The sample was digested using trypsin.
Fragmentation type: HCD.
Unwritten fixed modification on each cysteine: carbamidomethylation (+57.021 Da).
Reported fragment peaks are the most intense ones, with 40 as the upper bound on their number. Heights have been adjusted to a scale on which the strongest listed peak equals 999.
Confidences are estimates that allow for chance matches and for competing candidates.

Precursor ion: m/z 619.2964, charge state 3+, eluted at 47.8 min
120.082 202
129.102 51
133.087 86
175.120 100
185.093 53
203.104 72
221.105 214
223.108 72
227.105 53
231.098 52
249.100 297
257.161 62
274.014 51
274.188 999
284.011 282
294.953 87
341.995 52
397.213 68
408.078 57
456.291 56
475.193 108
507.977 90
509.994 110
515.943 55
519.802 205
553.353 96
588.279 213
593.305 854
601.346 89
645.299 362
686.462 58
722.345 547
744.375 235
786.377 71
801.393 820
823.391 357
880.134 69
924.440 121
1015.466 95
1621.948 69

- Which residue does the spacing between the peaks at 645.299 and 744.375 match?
  The residue mass of valine (V) is 99.068, which matches the gap of 99.076.

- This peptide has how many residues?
  The peptide is 17 residues long.

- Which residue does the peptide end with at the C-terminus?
  Arginine, written R.

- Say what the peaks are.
  175.120 y1; 274.188 y2; 593.305 y5; 722.345 y6; 823.391 y7; 924.440 y8; 249.100 b2; 475.193 b4; 588.279 b5; 645.299 b6; 744.375 b7; 801.393 b8; 257.161 y2-NH3; 1015.466 b10-H2O; 221.105 a2; 185.093 TT-H2O internal; 203.104 TT internal; 227.105 PE internal; 231.098 TE internal; 120.082 imm(F)

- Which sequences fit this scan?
  1. (pyro)-QHPELGVGMTTEGFDVR	99%